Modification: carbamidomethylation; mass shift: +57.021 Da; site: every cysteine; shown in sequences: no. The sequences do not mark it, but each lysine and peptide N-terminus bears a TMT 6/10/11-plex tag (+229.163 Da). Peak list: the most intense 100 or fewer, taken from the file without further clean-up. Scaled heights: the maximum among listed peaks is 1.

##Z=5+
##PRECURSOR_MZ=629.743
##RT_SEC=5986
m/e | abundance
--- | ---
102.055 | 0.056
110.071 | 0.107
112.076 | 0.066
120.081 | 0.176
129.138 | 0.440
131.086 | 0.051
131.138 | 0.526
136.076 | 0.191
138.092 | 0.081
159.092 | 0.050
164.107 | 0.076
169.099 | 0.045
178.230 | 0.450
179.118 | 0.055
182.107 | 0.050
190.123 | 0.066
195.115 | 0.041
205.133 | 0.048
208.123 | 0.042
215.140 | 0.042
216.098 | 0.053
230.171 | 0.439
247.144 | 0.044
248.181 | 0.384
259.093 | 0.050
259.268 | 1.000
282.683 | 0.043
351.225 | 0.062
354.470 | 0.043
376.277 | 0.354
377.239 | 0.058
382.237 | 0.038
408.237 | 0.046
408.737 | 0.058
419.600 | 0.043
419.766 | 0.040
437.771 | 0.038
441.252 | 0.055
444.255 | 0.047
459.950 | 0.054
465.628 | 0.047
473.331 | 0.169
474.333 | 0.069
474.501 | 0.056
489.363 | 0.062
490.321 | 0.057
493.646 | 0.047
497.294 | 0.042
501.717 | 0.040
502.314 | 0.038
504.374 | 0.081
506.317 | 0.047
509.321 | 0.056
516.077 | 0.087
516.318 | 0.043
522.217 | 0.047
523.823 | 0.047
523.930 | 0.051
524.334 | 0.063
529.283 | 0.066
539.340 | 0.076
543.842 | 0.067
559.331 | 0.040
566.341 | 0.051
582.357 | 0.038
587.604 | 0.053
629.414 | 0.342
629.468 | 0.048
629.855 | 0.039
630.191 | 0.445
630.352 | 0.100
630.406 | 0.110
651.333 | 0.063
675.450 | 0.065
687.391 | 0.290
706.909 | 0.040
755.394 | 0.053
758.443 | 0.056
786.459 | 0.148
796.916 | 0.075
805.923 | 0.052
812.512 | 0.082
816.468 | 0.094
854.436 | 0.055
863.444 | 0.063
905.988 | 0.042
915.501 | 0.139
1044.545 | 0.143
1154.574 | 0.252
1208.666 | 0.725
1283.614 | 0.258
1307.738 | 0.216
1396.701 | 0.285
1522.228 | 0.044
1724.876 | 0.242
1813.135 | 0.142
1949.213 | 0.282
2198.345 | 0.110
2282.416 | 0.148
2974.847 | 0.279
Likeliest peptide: FTEFERN[Deamidated]ELITNLVNTLSTCRK
Confidence: 0.95
Modified residues: deamidation on N7
Theoretical neutral mass: 3143.6691 Da
Share of listed intensity explained: 34%
Cleavages seen: 11 of 21
Taxon: Bacillus subtilis
Measured neutral mass: 3143.679 Da
What each peak is: immonium E 102.06; immonium F 120.08; tag reporter 129.14; tag reporter 131.14; intact tag 230.17; y1 376.28; b1 377.24; y6(2+) 497.29; b10(2+) 755.39; b11-H2O(2+) 796.92; b11(2+) 805.92; b12-NH3(2+) 854.44; b7 1154.57; y8 1208.67; b8 1283.61; y9 1307.74; b9 1396.70; b12 1724.88

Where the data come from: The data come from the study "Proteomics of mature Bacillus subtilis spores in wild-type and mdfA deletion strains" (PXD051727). The sample analysed here came from Bacillus subtilis PY79. The sample: strain: PY79; material: mature spores; extract: high pH reversed-phase peptide fraction; fraction: 7. enzyme=trypsin. The data come from Orbitrap Fusion.